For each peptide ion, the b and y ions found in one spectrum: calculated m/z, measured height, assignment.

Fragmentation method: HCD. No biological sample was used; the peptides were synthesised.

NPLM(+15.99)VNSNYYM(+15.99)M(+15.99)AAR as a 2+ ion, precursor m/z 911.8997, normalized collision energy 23
175.119 | 23 = y1; 212.103 | 23 = b2; 246.156 | 15 = y2; 317.193 | 11 = y3; 325.187 | 51 = b3; 464.229 | 11 = y4; 472.222 | 77 = b4; 571.291 | 70 = b5
611.264 | 25 = y5; 685.334 | 23 = b6; 749.810 | 15 = y12²⁺; 772.366 | 9 = b7; 774.327 | 43 = y6; 806.352 | 47 = y13²⁺; 854.878 | 100 = y14²⁺; 937.391 | 19 = y7
1049.472 | 11 = b9; 1051.434 | 30 = y8; 1138.466 | 42 = y9; 1212.535 | 4 = b10; 1252.509 | 87 = y10; 1351.577 | 55 = y11; 1498.612 | 32 = y12

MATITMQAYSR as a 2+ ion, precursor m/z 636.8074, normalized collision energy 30
175.119 | 4 = y1; 203.085 | 20 = b2; 262.151 | 5 = y2; 304.133 | 23 = b3; 425.214 | 7 = y3; 485.245 | 1 = y8²⁺; 496.251 | 14 = y4; 518.264 | 1 = b5
624.310 | 20 = y5; 755.350 | 36 = y6; 856.398 | 100 = y7; 969.482 | 27 = y8; 1070.530 | 31 = y9; 1141.567 | 9 = y10

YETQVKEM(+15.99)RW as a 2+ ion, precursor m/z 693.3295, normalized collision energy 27
293.113 | 45 = b2; 394.161 | 16 = b3; 496.753 | 8 = y7²⁺; 508.234 | 18 = y3; 522.219 | 16 = b4; 547.277 | 100 = y8²⁺; 591.285 | 16 = b9²⁺; 611.798 | 16 = y9²⁺
621.288 | 24 = b5; 637.276 | 39 = y4; 765.371 | 68 = y5; 864.440 | 37 = y6; 878.425 | 16 = b7; 992.498 | 13 = y7; 1093.546 | 24 = y8

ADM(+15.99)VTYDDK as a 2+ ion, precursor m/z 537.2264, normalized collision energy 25
147.113 | 5 = y1; 187.071 | 15 = b2; 262.140 | 29 = y2; 334.107 | 57 = b3; 377.167 | 12 = y3; 433.175 | 14 = b4; 444.194 | 49 = y7²⁺; 501.708 | 22 = y8²⁺
534.223 | 8 = b5; 540.230 | 27 = y4; 641.278 | 100 = y5; 697.286 | 2 = b6; 740.346 | 66 = y6; 812.313 | 3 = b7; 887.382 | 28 = y7; 1002.408 | 7 = y8

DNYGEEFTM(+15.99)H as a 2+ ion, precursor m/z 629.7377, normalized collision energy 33
156.077 | 72 = y1; 230.077 | 100 = b2; 303.112 | 20 = y2; 393.140 | 6 = b3; 404.160 | 28 = y3; 450.162 | 3 = b4; 515.203 | 3 = y8²⁺; 551.228 | 20 = y4
680.271 | 17 = y5; 809.313 | 8 = y6; 866.335 | 33 = y7; 1029.398 | 8 = y8

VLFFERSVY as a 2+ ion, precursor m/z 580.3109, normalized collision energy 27
182.081 | 35 = y1; 213.160 | 93 = b2; 281.150 | 3 = y2; 360.228 | 15 = b3; 440.240 | 6 = b7²⁺; 474.235 | 30 = y7²⁺; 489.774 | 3 = b8²⁺; 524.283 | 6 = y4
530.777 | 4 = y8²⁺; 653.325 | 18 = y5; 792.440 | 1 = b6; 800.394 | 39 = y6; 879.472 | 7 = b7; 947.462 | 100 = y7; 978.541 | 14 = b8; 1060.546 | 10 = y8

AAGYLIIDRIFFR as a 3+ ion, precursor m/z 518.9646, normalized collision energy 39
143.081 | 54 = b2; 175.119 | 37 = y1; 200.103 | 13 = b3; 322.187 | 6 = y2; 369.724 | 61 = y5²⁺; 427.238 | 9 = y6²⁺; 469.256 | 8 = y3; 483.780 | 25 = y7²⁺
540.322 | 56 = y8²⁺; 582.340 | 18 = y4; 596.864 | 75 = y9²⁺; 678.395 | 17 = y10²⁺; 706.906 | 100 = y11²⁺; 742.425 | 30 = y12²⁺